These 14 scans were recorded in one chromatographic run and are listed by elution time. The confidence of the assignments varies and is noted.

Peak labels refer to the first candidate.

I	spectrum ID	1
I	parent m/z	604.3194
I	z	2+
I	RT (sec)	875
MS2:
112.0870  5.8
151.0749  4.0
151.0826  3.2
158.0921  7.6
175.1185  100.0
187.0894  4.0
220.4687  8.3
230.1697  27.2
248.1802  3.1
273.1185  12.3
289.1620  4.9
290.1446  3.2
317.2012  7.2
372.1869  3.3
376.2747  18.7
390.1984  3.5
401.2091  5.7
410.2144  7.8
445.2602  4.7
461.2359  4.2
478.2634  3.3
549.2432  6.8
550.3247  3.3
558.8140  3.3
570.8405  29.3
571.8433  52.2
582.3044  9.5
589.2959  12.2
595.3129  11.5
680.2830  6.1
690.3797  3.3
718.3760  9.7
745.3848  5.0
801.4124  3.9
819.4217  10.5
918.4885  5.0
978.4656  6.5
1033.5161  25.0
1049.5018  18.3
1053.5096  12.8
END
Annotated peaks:
y1 +R: 175.1185
y2 +D: 290.1446
b1 +(tmt)-S: 317.2012
b2 +Q: 445.2602
b4 +C(cam)I: 718.3760
b5 +T: 819.4217
b6 +V: 918.4885
b7 +D: 1033.5161
y1-NH3: 158.0921
y2-NH3: 273.1185
y3-NH3: 372.1869
b5-H2O: 801.4124
a4: 690.3797
precursor-H2O^2: 595.3129
immonium R-NH3: 112.0870
tag ion: 230.1697
Candidate peptides:
* (tmt)-SQC(cam)ITVDR 99%

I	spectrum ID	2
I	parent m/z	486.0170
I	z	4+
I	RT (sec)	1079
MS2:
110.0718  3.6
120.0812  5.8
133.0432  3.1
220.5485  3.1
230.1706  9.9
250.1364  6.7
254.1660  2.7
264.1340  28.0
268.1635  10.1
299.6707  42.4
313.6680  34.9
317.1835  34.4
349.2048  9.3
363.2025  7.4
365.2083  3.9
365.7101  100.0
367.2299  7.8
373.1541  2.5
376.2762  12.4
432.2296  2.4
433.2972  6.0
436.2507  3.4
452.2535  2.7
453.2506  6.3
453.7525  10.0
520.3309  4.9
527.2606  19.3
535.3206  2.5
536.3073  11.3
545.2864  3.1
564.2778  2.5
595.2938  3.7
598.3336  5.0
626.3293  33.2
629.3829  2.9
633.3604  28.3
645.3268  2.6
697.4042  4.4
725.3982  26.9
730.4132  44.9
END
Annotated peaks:
y1 +K(tmt): 376.2762
b7^2: 452.2535
b9^2 +GE: 545.2864
b11^2 +AE: 645.3268
immonium H: 110.0718
immonium F: 120.0812
tag ion: 230.1706
Candidate peptides:
* (tmt)-ITGAHGHGEAEFQK(tmt) via the M+1 peak 65%

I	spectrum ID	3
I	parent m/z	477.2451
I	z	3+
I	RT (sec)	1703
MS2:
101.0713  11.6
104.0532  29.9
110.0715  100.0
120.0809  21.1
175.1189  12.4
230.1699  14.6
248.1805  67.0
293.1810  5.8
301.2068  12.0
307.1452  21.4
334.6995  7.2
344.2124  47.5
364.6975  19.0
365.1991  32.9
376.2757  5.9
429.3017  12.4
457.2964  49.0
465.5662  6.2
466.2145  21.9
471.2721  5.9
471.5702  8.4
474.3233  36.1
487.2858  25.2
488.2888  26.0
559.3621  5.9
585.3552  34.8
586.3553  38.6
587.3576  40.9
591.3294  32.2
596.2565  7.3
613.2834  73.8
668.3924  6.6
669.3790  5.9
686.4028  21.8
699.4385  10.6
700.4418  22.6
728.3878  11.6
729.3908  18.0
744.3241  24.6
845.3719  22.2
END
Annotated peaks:
y1 +R: 175.1189
y4 +D(-h2o)HG: 466.2145
y5 +F: 613.2834
y5^2: 307.1452
y6 +M: 744.3241
y7 +T: 845.3719
b1 +(tmt)-N: 344.2124
b2 +L: 457.2964
b3 +Q: 585.3552
b4 +T: 686.4028
y5-NH3: 596.2565
b4-H2O: 668.3924
b4-NH3: 669.3790
a2: 429.3017
precursor-NH3^3: 471.5702
immonium Q: 101.0713
immonium M: 104.0532
immonium H: 110.0715
immonium F: 120.0809
tag ion: 230.1699
Candidate peptides:
* (tmt)-NLQTMFD(-h2o)HGR 85%

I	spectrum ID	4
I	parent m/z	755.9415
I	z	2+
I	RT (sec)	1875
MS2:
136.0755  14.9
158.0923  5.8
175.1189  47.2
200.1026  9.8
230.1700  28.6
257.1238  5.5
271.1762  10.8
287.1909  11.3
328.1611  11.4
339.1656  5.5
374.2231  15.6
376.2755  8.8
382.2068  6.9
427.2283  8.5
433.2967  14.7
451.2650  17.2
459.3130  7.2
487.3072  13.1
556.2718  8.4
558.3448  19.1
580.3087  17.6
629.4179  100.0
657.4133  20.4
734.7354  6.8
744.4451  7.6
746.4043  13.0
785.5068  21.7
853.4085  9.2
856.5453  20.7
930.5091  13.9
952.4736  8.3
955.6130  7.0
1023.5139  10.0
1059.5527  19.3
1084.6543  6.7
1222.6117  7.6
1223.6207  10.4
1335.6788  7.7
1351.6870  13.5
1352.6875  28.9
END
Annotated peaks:
y1 +K(tmt): 376.2755
y2 +G: 433.2967
y4 +PV: 629.4179
y6 +GV: 785.5068
y7 +A: 856.5453
y8 +V: 955.6130
y9 +E: 1084.6543
b3 +AGA: 200.1026
b4 +Q: 328.1611
b5 +V: 427.2283
b6 +E: 556.2718
internal GAQ: 257.1238
tag ion: 230.1700
Candidate peptides:
* AGAQVEVAGVPVGK(tmt) 99%

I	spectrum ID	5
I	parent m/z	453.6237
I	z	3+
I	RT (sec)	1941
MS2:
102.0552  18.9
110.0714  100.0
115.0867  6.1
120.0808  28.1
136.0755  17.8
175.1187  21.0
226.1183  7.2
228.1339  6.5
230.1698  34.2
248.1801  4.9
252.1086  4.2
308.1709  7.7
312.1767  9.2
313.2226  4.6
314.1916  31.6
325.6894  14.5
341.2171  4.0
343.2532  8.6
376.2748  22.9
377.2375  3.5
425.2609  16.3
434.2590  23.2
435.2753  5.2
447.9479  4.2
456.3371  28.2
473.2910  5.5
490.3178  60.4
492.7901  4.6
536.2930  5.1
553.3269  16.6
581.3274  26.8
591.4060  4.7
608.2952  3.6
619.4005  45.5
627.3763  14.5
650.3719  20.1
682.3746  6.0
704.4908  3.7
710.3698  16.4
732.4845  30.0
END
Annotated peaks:
y1 +K(tmt): 376.2748
y2 +N: 490.3178
y3 +H: 627.3763
y3^2: 314.1916
b1 +(tmt)-L: 343.2532
b2 +L: 456.3371
b3 +Y: 619.4005
b4 +L: 732.4845
b5^2 +H: 435.2753
y2-NH3: 473.2910
a3: 591.4060
a4: 704.4908
precursor-NH3^3: 447.9479
internal HN: 252.1086
immonium H: 110.0714
immonium Y: 136.0755
tag ion: 230.1698
Candidate peptides:
* (tmt)-LLYLHNK(tmt) 99%

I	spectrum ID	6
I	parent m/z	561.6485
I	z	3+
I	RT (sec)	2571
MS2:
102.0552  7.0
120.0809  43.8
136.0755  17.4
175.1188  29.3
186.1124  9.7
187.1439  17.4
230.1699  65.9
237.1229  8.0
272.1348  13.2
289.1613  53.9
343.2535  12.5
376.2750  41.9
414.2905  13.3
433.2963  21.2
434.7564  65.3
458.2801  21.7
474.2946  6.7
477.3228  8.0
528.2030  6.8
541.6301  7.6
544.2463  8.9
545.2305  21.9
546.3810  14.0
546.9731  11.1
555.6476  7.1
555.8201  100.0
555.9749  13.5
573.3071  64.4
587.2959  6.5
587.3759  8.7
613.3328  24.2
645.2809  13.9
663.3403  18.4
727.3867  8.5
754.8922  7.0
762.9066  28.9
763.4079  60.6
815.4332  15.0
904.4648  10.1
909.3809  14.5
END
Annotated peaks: none
Candidate peptides: no confident match

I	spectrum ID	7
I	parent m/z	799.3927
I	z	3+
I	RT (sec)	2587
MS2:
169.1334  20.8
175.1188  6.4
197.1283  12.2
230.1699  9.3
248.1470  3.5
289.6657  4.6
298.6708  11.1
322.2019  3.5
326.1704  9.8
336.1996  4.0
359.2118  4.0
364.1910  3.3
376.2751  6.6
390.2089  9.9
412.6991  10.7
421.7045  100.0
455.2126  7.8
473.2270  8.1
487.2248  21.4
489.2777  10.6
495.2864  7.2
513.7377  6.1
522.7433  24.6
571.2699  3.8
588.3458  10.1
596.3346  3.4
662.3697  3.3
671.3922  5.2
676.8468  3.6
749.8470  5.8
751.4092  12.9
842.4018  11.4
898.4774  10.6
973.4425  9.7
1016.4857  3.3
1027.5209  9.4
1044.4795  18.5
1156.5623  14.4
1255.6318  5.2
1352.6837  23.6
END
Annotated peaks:
y1 +R: 175.1188
y3 +SQ: 390.2089
y4 +V: 489.2777
y5 +V: 588.3458
y6 +Y: 751.4092
y7 +F: 898.4774
y8 +E: 1027.5209
y9 +E: 1156.5623
y10 +V: 1255.6318
y11 +P: 1352.6837
y11^2: 676.8468
b3 +(tmt)-AGH: 495.2864
b3^2: 248.1470
b4 +T: 596.3346
b4^2: 298.6708
b5^2 +M: 364.1910
b6 +D: 842.4018
b6^2: 421.7045
b7 +M: 973.4425
b7^2: 487.2248
b8 +A: 1044.4795
b8^2: 522.7433
b9^2 +P: 571.2699
b12^2 +VEE: 749.8470
b4-H2O^2: 289.6657
b6-H2O^2: 412.6991
b8-H2O^2: 513.7377
a8: 1016.4857
internal PV-CO: 169.1334
internal PV: 197.1283
internal PVE: 326.1704
internal PVEE: 455.2126
tag ion: 230.1699
Candidate peptides:
* (tmt)-AGHTMDMAPVEEFYVVSQR 99%

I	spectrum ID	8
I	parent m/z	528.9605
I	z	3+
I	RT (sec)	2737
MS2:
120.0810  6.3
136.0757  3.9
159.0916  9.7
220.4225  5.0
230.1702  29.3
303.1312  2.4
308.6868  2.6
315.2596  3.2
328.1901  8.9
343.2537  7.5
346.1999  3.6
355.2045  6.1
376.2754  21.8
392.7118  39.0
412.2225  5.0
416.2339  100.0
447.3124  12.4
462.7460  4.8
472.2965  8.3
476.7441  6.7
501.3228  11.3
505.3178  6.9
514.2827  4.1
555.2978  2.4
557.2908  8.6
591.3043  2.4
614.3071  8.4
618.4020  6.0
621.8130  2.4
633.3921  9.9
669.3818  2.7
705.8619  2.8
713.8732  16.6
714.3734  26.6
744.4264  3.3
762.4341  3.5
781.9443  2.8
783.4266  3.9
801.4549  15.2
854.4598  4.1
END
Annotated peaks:
y1 +K(tmt): 376.2754
y2 +A: 447.3124
y3 +W: 633.3921
y4^2 +E(na): 392.7118
y7^2 +TLD: 557.2908
y8^2 +E: 621.8130
b1 +(tmt)-L: 343.2537
b2 +E: 472.2965
b5 +TLD: 801.4549
y3-NH3^2: 308.6868
a1: 315.2596
immonium W: 159.0916
tag ion: 230.1702
Candidate peptides:
* (tmt)-LETLDEWAK(tmt) with a sodium ion in place of a proton (+21.982 Da); the site is not settled 90%

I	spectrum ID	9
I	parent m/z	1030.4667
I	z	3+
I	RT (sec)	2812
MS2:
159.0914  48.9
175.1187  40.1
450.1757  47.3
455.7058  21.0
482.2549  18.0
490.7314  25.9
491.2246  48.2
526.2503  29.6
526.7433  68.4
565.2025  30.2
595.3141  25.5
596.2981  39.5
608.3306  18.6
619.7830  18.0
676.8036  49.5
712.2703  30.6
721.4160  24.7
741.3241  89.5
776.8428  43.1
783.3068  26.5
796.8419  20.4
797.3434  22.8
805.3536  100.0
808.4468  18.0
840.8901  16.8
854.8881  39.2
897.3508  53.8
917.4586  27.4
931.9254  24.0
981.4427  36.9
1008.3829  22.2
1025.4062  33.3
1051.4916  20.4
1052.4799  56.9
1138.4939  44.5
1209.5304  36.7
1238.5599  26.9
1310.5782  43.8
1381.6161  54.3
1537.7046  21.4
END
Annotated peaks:
y1 +R: 175.1187
y3 +C(cam)D: 450.1757
y4 +D: 565.2025
y5 +F: 712.2703
y6 +A: 783.3068
y7 +N: 897.3508
y8 +Q: 1025.4062
y9 +L: 1138.4939
y10 +A: 1209.5304
y11 +T: 1310.5782
y12 +A: 1381.6161
y14 +GV: 1537.7046
b2 +(tmt)-HN(deam): 482.2549
b3 +N: 596.2981
b6^2 +PC(cam)G: 455.7058
b7 +A: 981.4427
b7^2: 491.2246
b8 +A: 1052.4799
b8^2: 526.7433
b9 +W: 1238.5599
b9^2: 619.7830
b10^2 +N: 676.8036
b11^2 +E: 741.3241
b12^2 +A: 776.8428
b13^2 +G: 805.3536
b14^2 +V: 854.8881
y8-NH3: 1008.3829
b13-NH3^2: 796.8419
b16-H2O^2: 931.9254
immonium W: 159.0914
b13-NH3^2 13C: 797.3434
Candidate peptides:
* (tmt)-HN(deam)NPC(cam)GAAWNEAGVATALQNAFDC(cam)DR 90%
* (tmt)-HNN(deam)PC(cam)GAAWNEAGVATALQNAFDC(cam)DR 10%

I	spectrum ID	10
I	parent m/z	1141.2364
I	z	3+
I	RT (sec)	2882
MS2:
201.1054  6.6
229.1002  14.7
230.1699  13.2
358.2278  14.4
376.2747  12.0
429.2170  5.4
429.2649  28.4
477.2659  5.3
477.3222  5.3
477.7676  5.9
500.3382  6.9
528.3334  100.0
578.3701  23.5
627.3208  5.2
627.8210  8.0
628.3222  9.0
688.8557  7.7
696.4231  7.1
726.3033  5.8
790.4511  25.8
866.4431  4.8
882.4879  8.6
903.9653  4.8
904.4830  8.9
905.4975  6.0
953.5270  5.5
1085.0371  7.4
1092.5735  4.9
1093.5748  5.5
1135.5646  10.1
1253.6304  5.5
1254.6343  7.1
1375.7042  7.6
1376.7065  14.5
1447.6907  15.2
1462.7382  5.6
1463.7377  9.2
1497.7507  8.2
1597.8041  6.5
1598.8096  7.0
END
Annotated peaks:
y1 +K(tmt): 376.2747
y2 +T: 477.3222
y3 +T: 578.3701
y5 +PD: 790.4511
y8 +STN: 1092.5735
y10 +PW: 1375.7042
y11 +S: 1462.7382
y17^2: 1085.0371
y25^2: 1447.6907
b1 +(tmt)-Q: 358.2278
b2 +A: 429.2649
b3 +V: 528.3334
b5 +PA: 696.4231
b7 +GE: 882.4879
b8 +A: 953.5270
b11 +AND: 1253.6304
a3: 500.3382
precursor-NH3^3: 1135.5646
internal PM-CO: 201.1054
internal PM: 229.1002
internal PMIS: 429.2170
tag ion: 230.1699
y8 13C: 1093.5748
b11 13C: 1254.6343
y11 13C: 1463.7377
Candidate peptides:
* (tmt)-QAVPAGEAANDLETPMISPWSTNPDTTK(tmt), carrying a sodium ion in place of a proton (+21.982 Da) at an undetermined site 90%

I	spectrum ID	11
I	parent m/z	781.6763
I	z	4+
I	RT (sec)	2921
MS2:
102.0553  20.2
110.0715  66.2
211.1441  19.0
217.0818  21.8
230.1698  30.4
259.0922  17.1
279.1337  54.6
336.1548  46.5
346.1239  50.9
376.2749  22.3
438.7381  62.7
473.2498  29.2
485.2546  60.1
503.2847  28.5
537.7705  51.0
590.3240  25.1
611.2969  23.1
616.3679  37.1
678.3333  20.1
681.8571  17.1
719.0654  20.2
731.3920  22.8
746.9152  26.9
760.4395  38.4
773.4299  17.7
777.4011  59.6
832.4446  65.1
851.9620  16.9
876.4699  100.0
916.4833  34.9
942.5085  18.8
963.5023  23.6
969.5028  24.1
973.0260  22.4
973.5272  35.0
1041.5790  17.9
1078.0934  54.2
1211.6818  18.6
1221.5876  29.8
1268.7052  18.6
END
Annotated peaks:
y1 +K(tmt): 376.2749
y10^2: 681.8571
y11^2 +V: 731.3920
y13^2 +QL: 851.9620
y14^2 +E: 916.4833
y15^2 +I: 973.0260
y17^2 +PL: 1078.0934
y17^3: 719.0654
b6: 832.4446
b7 +H: 969.5028
b7^2: 485.2546
b9^2 +PL: 590.3240
immonium E: 102.0553
immonium H: 110.0715
tag ion: 230.1698
y15^2 13C: 973.5272
Candidate peptides:
* (tmt)-MSLAAEHPLIEQLVAGTEREDEVK(tmt) 90%

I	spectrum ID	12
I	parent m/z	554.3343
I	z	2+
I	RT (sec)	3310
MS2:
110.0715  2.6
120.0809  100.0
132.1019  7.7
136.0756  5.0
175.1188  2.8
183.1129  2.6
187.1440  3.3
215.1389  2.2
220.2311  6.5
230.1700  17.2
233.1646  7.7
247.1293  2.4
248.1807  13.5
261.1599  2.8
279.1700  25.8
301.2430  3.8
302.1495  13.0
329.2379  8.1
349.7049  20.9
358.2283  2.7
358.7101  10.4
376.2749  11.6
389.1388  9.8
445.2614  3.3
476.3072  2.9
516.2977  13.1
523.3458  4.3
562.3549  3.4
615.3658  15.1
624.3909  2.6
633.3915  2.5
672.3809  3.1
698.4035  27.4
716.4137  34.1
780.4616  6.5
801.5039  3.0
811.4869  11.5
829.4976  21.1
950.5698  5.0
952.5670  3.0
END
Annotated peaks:
y1 +I: 132.1019
y2 +F: 279.1700
b1 +(tmt)-Q: 358.2283
b2 +S: 445.2614
b3 +A: 516.2977
b4 +V: 615.3658
b5 +T: 716.4137
b6 +L: 829.4976
y2-H2O: 261.1599
b5-H2O: 698.4035
b6-H2O: 811.4869
a6: 801.5039
internal TL-CO: 187.1440
internal TL: 215.1389
immonium F: 120.0809
tag ion: 230.1700
Candidate peptides:
* (tmt)-QSAVTLFI 99%

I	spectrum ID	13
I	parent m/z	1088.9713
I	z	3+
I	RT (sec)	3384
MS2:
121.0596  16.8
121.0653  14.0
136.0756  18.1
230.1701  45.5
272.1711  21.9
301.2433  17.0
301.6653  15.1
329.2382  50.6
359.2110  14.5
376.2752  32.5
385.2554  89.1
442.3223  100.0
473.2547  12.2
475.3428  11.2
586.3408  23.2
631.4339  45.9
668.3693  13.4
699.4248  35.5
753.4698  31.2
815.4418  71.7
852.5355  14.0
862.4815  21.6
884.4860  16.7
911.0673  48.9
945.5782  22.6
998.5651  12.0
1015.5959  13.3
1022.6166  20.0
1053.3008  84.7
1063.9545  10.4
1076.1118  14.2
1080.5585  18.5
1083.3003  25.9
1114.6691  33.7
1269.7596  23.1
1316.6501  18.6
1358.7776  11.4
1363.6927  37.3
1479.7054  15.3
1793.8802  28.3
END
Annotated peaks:
y1 +K(tmt): 376.2752
y2 +V: 475.3428
y4 +GV: 631.4339
y10: 1269.7596
y13^2 +PPK(tmt): 911.0673
y16^2 +P(ox)GC(cam): 1076.1118
b1 +(tmt)-V: 329.2382
b2 +I: 442.3223
b5 +PVD: 753.4698
b6 +V: 852.5355
b7 +Y: 1015.5959
b8 +V: 1114.6691
b14^2: 998.5651
a1: 301.2433
precursor-NH3^3: 1083.3003
immonium Y: 136.0756
tag ion: 230.1701
Candidate peptides:
* (tmt)-VIPVDVYVP(ox)GC(cam)PPK(tmt)PEAIIDGVVK(tmt) 40%

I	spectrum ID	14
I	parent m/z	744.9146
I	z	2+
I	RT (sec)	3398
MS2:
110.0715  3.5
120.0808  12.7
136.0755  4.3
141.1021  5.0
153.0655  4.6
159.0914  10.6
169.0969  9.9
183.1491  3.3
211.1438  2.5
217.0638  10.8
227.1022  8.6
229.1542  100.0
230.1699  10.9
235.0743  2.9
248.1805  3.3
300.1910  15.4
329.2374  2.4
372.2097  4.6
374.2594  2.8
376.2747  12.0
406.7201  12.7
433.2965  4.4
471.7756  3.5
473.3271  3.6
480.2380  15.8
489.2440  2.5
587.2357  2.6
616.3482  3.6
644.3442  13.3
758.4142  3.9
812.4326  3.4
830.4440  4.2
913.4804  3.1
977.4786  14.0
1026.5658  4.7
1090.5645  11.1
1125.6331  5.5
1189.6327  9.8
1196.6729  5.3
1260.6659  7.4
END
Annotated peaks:
y2 +PL: 229.1542
y3 +A: 300.1910
b4: 644.3442
b6 +VS: 830.4440
b7 +M(ox): 977.4786
b8 +L: 1090.5645
b9 +V: 1189.6327
b10 +A: 1260.6659
y2-H2O: 211.1438
b6-H2O: 812.4326
b7-CH4SO: 913.4804
b8-CH4SO: 1026.5658
b9-CH4SO: 1125.6331
b10-CH4SO: 1196.6729
a4: 616.3482
internal AP-CO: 141.1021
internal AP: 169.0969
internal SM(ox)-H2O: 217.0638
internal SM(ox): 235.0743
tag ion: 230.1699
Candidate peptides:
* (tmt)-DEGIVSM(ox)LVAPL 99%

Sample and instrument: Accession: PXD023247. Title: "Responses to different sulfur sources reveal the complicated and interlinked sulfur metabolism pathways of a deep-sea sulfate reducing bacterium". Sample source (organism): Oceanidesulfovibrio marinus. The sample: run type: fraction series; strain: CS1; material: cells. Proteolysis: trypsin. Peptides were fragmented with HCD and the spectra were recorded on Q Exactive Plus.